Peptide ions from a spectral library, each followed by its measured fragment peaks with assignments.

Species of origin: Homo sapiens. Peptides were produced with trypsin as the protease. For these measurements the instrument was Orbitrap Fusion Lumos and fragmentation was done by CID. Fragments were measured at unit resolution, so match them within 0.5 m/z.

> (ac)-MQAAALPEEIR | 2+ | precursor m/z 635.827
288.2 3 [y2]
302.2 5 [b2]
373.2 17 [b3]
376.3 6
377.4 1
417.3 2 [y3]
444.2 28 [b4]
489.5 4
490.4 2
515.2 100 [b5]
516.2 1 [b5 M+1]
540.4 1
546.3 1 [y4]
549.3 7 [y10^2]
552.1 1
564.6 2
585.8 1
587.7 3
588.4 1
597.3 2
600.4 2
602.6 2
603.7 1
614.5 1
617.9 1
620.6 1
625.3 1
626.8 3
627.4 1
628.4 8 [b6]
643.4 76 [y5]
644.1 4
683.1 1
685.8 13
686.5 4
708.7 2
716.6 1
756.5 44 [y6]
765.3 5
766.0 4
827.5 29 [y7]
898.6 9 [y8]
969.6 5 [y9]
1096.6 2 [b10]
Probability: 0.99